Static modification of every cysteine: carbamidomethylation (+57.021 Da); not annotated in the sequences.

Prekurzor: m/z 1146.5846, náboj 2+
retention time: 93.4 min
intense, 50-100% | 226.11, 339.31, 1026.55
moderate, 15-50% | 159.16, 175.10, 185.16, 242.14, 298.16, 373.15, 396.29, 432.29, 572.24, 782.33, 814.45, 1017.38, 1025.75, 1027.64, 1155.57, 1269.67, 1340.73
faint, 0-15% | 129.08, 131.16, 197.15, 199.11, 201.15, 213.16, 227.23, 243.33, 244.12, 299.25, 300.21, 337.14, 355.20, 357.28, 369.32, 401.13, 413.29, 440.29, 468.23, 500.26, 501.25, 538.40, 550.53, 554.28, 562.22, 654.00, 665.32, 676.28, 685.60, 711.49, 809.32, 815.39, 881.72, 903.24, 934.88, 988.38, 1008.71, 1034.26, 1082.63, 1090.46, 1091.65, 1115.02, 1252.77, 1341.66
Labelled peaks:
175.10  y1+
373.15  y3+
501.25  y4+
572.24  y5+
814.45  y7+
1026.55  y9+
1155.57  y10+
1269.67  y11+
1340.73  y12+
242.14  b2+
339.31  b3+
355.20  y3-H2O+
554.28  y5-H2O+
159.16  Imm-W
815.39  y7+ iso1
1027.64  y9+ iso1
1341.66  y12+ iso1
Sequence: LQPQLGWEANEPDELAQVVR
Confidence: very high, 99%
Not ruled out: none
PTMs: none | Theoretical neutral mass: 2291.1546 Da | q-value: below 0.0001 | From protein: Catalase-peroxidase 1 (katG1, A0R609) | Residues: 504-523

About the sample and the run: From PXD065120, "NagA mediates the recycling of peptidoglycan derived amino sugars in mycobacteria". Sampled organism(s): Mycolicibacterium smegmatis. Sample conditions: material: whole cells; medium: Middlebrook 7H9; time: mid-exponential phase (OD600 0.8); genotype: wild type. Digestion: trypsin. MS/MS acquired on Orbitrap Fusion. Low-resolution MS/MS; allow 0.5 m/z on fragment masses.